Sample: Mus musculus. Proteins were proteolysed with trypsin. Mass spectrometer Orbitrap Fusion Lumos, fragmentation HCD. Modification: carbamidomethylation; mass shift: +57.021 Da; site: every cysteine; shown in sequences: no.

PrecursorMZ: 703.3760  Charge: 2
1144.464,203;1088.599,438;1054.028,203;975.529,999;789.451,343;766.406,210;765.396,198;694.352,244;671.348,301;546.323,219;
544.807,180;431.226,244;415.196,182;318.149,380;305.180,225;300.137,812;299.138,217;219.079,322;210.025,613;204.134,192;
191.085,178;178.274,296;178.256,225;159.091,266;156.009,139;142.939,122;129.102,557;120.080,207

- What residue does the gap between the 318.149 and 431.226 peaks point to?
  gap=113.077; residue=leucine or isoleucine (L/I); residue mass=113.084

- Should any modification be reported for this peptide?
  No.

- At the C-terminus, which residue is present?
  Lysine, symbol K.

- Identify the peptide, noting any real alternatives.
  MSVIWDKAVATGK (confidence 99%)

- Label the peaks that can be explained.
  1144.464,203 ?;1088.599,438 y10;1054.028,203 ?;975.529,999 y9;789.451,343 y8;766.406,210 ?;765.396,198 ?;694.352,244 ?;671.348,301 ?;546.323,219 y6;
544.807,180 y10²⁺;431.226,244 b4;415.196,182 int(IWD);318.149,380 b3;305.180,225 y3;300.137,812 b3-H2O;299.138,217 ?;219.079,322 b2;210.025,613 ?;204.134,192 y2;
191.085,178 a2;178.274,296 ?;178.256,225 ?;159.091,266 Imm-W;156.009,139 ?;142.939,122 ?;129.102,557 y1-H2O;120.080,207 ?

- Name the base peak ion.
  m/z 975.529 = y9; the last 9 residues (WDKAVATGK), charge 1+.